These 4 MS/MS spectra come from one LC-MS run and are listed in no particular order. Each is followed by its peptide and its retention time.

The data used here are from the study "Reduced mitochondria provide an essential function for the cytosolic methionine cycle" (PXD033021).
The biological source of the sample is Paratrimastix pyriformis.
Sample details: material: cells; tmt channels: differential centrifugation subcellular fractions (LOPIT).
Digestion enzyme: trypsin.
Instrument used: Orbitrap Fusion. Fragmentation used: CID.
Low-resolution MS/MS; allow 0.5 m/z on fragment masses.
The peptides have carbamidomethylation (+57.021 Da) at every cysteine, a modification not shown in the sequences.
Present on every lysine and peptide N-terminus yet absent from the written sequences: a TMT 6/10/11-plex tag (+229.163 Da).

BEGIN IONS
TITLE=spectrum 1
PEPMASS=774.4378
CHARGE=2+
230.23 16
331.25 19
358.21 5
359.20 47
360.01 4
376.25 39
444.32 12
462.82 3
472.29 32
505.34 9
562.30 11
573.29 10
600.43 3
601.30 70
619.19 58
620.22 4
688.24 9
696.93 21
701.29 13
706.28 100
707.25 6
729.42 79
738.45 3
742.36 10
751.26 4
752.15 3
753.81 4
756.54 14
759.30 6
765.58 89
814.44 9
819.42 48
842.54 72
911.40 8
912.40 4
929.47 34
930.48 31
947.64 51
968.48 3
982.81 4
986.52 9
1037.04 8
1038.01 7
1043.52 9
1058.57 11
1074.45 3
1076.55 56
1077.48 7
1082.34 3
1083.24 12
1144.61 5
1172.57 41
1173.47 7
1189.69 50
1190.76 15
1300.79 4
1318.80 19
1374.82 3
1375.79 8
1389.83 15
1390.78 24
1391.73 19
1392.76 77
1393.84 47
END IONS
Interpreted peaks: y1 376.25; y2 505.34; y3 562.30; y4 619.19; y5 706.28; y6 819.42; y7 947.64; y8 1076.55; y9 1189.69; b1 359.20; b2 472.29; b3 601.30; b4 729.42; b5 842.54; b6 929.47; b7 986.52; b8 1043.52; b9 1172.57; y1-H2O 358.21; y8-H2O 1058.57; b6-H2O 911.40; b7-H2O 968.48; a1 331.25; a2 444.32; a3 573.29; a4 701.29; a5 814.44; a9 1144.61; precursor-H2O^2 765.58; b1+i 360.01; y4+i 620.22; y5+i 707.25; y8+i 1077.48; b9+i 1173.47; y9+i 1190.76
Best match: EIEQLSGGEK
Confidence: very high
Retention time: 74.3 min

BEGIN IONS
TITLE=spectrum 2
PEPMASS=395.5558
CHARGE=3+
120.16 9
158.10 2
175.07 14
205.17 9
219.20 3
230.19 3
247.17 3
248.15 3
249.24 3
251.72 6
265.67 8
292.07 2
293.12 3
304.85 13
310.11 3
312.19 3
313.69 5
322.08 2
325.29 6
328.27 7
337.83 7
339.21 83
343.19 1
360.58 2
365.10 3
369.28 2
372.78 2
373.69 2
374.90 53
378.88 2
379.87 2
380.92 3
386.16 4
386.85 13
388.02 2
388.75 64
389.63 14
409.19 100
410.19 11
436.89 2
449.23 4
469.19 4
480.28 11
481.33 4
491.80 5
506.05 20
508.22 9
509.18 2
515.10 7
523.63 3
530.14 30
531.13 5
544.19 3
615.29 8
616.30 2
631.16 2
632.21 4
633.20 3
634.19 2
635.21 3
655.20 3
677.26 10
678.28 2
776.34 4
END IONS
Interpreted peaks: y1 175.07; y2 312.19; y3 409.19; y3^2 205.17; y4 508.22; y5 655.20; y5^2 328.27; b2 530.14; b3 677.26; b3^2 339.21; b4 776.34; b4^2 388.75; b6^2 506.05; immonium F 120.16; y3+i 410.19; y4+i 509.18; b2+i 531.13; b3+i 678.28
Best match: YHFVPHR
Confidence: very high
Retention time: 39.6 min

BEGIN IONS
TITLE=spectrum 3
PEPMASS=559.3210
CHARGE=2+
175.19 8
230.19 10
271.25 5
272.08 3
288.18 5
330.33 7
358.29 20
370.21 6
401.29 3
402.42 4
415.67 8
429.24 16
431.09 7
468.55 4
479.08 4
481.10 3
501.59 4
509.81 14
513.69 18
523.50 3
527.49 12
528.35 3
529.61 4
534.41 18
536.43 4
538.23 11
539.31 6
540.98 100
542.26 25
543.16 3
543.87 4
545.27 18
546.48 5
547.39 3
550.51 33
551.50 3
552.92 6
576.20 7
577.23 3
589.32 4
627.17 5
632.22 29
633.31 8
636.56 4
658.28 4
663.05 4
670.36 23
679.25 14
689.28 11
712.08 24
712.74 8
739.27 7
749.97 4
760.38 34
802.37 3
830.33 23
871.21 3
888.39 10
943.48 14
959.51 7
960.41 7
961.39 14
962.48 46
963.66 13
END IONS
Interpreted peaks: y1 175.19; y2 288.18; y4 576.20; y5 689.28; y6 760.38; b1 358.29; b2 429.24; b3 542.26; b4 670.36; b5 830.33; b6 943.48; y3-NH3 431.09; a1 330.33; a2 401.29; a5 802.37; precursor-H2O^2 550.51; b3+i 543.16; y4+i 577.23
Best match: QALQCLR
Confidence: very high
Retention time: 57.2 min

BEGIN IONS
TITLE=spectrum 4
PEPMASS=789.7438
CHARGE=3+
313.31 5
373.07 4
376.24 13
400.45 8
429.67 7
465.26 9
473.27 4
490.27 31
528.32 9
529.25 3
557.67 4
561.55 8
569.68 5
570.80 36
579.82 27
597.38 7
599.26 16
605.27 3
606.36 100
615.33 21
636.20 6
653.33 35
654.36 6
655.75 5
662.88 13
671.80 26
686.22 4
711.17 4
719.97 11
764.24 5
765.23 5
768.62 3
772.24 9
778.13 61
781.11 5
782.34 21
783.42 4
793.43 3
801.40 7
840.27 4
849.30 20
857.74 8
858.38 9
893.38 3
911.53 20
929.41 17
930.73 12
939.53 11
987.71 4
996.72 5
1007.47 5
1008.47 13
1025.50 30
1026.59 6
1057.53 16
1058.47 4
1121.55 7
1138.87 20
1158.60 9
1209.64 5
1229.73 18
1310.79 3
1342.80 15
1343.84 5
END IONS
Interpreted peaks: y1 376.24; y2 490.27; y3 653.33; y4 782.34; y5 911.53; y6 1025.50; y8 1209.64; y8^2 605.27; y9 1310.79; y9^2 655.75; b2 400.45; b4 528.32; b5 599.26; b6 686.22; b7 801.40; b8 858.38; b9 929.41; b9^2 465.26; b10 1057.53; b11 1158.60; b11^2 579.82; b12 1229.73; b12^2 615.33; b13 1342.80; b13^2 671.80; b15^2 793.43; b16^2 857.74; b17^2 939.53; b18^2 996.72; y2-NH3 473.27; y5-H2O 893.38; y6-H2O 1007.47; y6-NH3 1008.47; y7-NH3 1121.55; b11-H2O^2 570.80; b12-H2O^2 606.36; b13-H2O^2 662.88; b17-H2O^2 930.73; y10^2 or b14-H2O^2 719.97; y3+i 654.36; y6+i 1026.59; b10+i 1058.47; b13+i 1343.84
Best match: AVGAASDGAQTALNEEYNK
Confidence: very high
Retention time: 84.9 min